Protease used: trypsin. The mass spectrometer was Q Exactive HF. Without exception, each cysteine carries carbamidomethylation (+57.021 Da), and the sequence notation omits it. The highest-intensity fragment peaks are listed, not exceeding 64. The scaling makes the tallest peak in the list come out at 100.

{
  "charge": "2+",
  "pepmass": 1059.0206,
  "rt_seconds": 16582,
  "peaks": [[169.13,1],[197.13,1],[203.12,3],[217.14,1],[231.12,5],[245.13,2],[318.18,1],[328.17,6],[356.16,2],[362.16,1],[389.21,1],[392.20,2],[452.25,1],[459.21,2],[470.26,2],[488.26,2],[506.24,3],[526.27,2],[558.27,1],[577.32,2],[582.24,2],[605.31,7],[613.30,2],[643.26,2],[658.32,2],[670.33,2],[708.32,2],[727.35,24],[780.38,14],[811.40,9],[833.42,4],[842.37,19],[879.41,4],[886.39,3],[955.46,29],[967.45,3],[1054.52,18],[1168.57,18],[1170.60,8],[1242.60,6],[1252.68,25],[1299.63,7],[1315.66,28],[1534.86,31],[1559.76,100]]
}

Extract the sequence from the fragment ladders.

Neutral precursor mass: 2116.027 Da, from m/z 1059.0206 at charge 2+.

y series from the C-terminal end, starting value H2O + H+ (19.018):
y? 318.18: +299.16 = a gap that fits L/I + W (order open)
y? 389.21: +71.03 = A
y? 526.27: +137.06 = H
y? 613.30: +87.03 = S
y? 670.33: +57.03 = G
y? 727.35: +57.02 = G
y? 842.37: +115.02 = a mass that would fit D
y? 955.46: +113.09 = L/I
y? 1054.52: +99.06 = V
y? 1168.57: +114.05 = N
y? 1315.66: +147.09 = F
y? 1559.76: +244.10 = a gap that fits M(+15.99) + P (order open)
From: last y ion; to: whole peptide (MH+); difference: 557.27 = a gap that this step does not resolve

b-ion ladder, read starting at the N-terminus, from a single proton (1.007):
b2 231.12: +230.11 = a gap that fits M + V (order open)
b3 362.16: +131.04 = M
b4 459.21: +97.05 = P
b5 558.27: +99.06 = V

These steps get as far as <230.11>MPV<244.10>FNVL<115.02>GGSHA<299.16>, leaving the gaps open. Leu and Ile weigh the same, so both are written L.

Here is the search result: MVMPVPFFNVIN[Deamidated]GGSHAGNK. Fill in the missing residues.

230.11 Da is MV, whose residues add up to 230.109.
244.10 Da is PF, whose residues add up to 244.121.
115.02 Da is N[Deamidated], whose residues add up to 115.027.
299.16 Da is GNK, whose residues add up to 299.159.
Whole peptide: calculated 2116.023 Da, measured 2116.027.

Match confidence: 99%
Assignments:
169.13  int. PV-CO
197.13  int. PV
203.12  a2
217.14  int. PF-CO
231.12  b2
245.13  int. PF
318.18  y3
328.17  int. VMP
362.16  b3
389.21  y4
392.20  int. PFF
459.21  b4
506.24  int. PFFN
526.27  y5
558.27  b5
605.31  int. PFFNV
613.30  y6
658.32  y13^2+
670.33  y7
727.35  y8
780.38  y15^2+
842.37  y9
955.46  y10
1054.52  y11
1168.57  y12
1315.66  y13
1559.76  y15